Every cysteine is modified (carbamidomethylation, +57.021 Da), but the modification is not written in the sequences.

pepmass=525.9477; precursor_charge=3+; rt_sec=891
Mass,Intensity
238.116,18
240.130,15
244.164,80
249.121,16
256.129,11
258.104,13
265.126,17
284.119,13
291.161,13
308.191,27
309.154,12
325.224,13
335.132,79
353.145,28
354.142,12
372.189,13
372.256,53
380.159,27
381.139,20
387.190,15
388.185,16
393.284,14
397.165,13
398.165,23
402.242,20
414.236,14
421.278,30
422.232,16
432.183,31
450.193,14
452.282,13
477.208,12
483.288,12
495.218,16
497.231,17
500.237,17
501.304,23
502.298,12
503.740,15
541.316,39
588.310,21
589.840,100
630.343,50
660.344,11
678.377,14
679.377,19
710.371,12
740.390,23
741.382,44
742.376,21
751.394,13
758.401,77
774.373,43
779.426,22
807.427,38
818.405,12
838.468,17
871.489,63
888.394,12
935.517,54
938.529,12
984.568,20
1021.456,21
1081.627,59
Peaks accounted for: 244.164 -> y2 +PK, 372.256 -> y3 +K, 501.304 -> y4 +E, 630.343 -> y5 +E, 758.401 -> y6 +Q, 871.489 -> y7 +I, 984.568 -> y8 +I, 1081.627 -> y9 +P, 541.316 -> y9++, 589.840 -> y10++ +P, 284.119 -> b3 +[Glu->pyro-Glu]-EAT, 398.165 -> b4 +N, 495.218 -> b5 +P, 483.288 -> y4-H2O, 740.390 -> y6-H2O, 741.382 -> y6-NH3, 380.159 -> b4-H2O, 381.139 -> b4-NH3, 477.208 -> b5-H2O, 256.129 -> a3, 309.154 -> internal-NPP, 421.278 -> internal-PPII, 452.282 -> internal-PIIQ, 678.377 -> internal-PPIIQE, 710.371 -> internal-PIIQEE
Suggested sequence: [Glu->pyro-Glu]-EATNPPIIQEEKPK (confidence 70%) or something else (confidence 30%)
Precursor neutral mass: 1574.821 Da

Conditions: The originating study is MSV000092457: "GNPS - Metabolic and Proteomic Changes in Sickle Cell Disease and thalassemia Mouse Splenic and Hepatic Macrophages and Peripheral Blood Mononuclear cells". The analysed material came from Mus musculus. Sample conditions: material: spleen macrophages; health: beta-thalassemia; genotype: Hbbth3/+ (heterozygous beta1/beta2 globin deletion). Digestion was done with trypsin. What were the spectra measured on? timsTOF Pro 2.